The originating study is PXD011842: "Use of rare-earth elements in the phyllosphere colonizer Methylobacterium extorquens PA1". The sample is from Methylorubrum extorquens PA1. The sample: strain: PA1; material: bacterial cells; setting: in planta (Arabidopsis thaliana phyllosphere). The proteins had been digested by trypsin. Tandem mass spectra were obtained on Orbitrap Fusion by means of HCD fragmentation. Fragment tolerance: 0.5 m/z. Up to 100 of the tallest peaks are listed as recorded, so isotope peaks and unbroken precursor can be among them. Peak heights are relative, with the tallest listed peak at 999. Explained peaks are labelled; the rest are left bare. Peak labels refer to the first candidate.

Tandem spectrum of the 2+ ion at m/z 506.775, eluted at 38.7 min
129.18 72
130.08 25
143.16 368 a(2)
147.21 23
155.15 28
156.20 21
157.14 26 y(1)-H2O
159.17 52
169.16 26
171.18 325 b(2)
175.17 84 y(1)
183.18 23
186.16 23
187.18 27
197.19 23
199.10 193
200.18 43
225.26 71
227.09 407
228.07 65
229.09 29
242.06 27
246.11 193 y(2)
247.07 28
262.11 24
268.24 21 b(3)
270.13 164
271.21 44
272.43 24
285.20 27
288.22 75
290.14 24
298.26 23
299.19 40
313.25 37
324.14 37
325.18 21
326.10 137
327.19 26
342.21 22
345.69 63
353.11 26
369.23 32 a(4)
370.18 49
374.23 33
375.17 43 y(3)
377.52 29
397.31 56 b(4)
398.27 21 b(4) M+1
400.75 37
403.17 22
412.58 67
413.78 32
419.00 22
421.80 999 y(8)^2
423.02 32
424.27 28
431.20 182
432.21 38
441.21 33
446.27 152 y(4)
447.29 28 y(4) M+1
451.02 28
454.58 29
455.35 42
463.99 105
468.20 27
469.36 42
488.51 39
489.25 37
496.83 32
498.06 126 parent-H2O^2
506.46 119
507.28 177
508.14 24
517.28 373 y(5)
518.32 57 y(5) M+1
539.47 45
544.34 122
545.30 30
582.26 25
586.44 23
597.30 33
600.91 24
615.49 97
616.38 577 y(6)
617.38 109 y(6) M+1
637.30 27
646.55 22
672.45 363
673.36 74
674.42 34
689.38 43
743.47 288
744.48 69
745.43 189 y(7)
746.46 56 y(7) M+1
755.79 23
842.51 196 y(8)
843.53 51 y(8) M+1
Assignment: GLPEVAAEAR
Confidence: 99%
Modifications: none
Chemical formula: C43H73N13O15
Monoisotopic mass: 1011.5349 Da
Bonds covered: 8 of 9
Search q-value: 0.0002
Neutral mass: 1011.535 Da